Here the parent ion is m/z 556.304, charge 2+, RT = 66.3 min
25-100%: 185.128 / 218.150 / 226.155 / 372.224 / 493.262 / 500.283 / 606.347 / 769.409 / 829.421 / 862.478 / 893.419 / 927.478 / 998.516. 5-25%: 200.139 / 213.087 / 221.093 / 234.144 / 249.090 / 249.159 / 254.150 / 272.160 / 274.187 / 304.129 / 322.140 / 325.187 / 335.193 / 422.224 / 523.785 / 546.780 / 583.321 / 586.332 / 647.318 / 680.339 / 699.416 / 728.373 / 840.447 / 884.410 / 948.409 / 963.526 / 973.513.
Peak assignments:
234.144,y2 +SK
335.193,y3 +T
422.224,y4 +S
493.262,y5 +A
606.347,y6 +L
769.409,y7 +Y
840.447,y8 +A
927.478,y9 +S
998.516,y10 +A
185.128,b2 +LA
272.160,b3 +S
254.150,b3-H2O
325.187,b4-H2O
304.129,internal SAY-H2O
322.140,internal SAY
What it could be:
1. LASAYLASTSK: 99%
Modified residues: none | Calculated monoisotopic mass: 1110.5921 Da | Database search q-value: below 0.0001 | Source protein: HD domain-containing protein (CT1400, Q8KCL5) | Location: 128-138 | Order taken from the database: S10-K11

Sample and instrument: Sample organism: Chlorobaculum tepidum TLS. Sample details: material: whole cell lysate; time: 40 hours post incubation. Protein cleavage by trypsin. The fragments were produced by HCD.